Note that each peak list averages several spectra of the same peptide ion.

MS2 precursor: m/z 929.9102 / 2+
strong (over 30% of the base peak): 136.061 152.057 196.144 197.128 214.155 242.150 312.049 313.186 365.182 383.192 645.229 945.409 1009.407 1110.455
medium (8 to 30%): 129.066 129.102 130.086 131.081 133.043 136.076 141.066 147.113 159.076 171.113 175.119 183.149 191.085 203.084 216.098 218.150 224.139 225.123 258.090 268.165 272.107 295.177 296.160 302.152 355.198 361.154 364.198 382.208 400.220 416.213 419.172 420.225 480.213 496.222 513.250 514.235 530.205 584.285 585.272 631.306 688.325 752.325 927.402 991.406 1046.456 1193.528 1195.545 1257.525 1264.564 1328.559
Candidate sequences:
1. QLASMAFTPC[+57.0215]GSQDM[+15.9949]AK (0.99)
Chemical formula: C76H123N21O27S3; Calculated mass: 1857.8059 Da; Source protein: Recombination-associated protein RdgC (rdgC, P36767); Residues: 26-42; Species: Escherichia coli
Matched peaks:
mz,ion
129.102,y1-H2O
130.086,y1-NH3
131.081,int. AS-CO
133.043,immonium C(cam)
141.066,int. AS-H2O
147.113,y1
159.076,int. AS
203.084,int. MA
214.155,a2
216.098,int. SQ
218.150,y2
224.139,b2-H2O
225.123,b2-NH3
242.150,b2
258.090,int. PC[+57.0215]
295.177,b3-H2O
296.160,b3-NH3
313.186,b3
361.154,int. ASMA
365.182,y3
382.208,b4-H2O
383.192,b4-NH3
400.220,b4
416.213,y4-CH4SO
480.213,y4
513.250,b5-H2O
514.235,b5-NH3
530.205,int. PC[+57.0215]GSQ
584.285,b6-H2O
585.272,b6-NH3
631.306,y6-CH4SO
645.229,int. PC[+57.0215]GSQD
688.325,y7-CH4SO
752.325,y7
945.409,y9-CH4SO
1009.407,y9
1046.456,y10-CH4SO
1110.455,y10
1193.528,y11-CH4SO
1257.525,y11
1264.564,y12-CH4SO
1328.559,y12

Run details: Taxon: Escherichia coli. Ion dissociation was performed by HCD.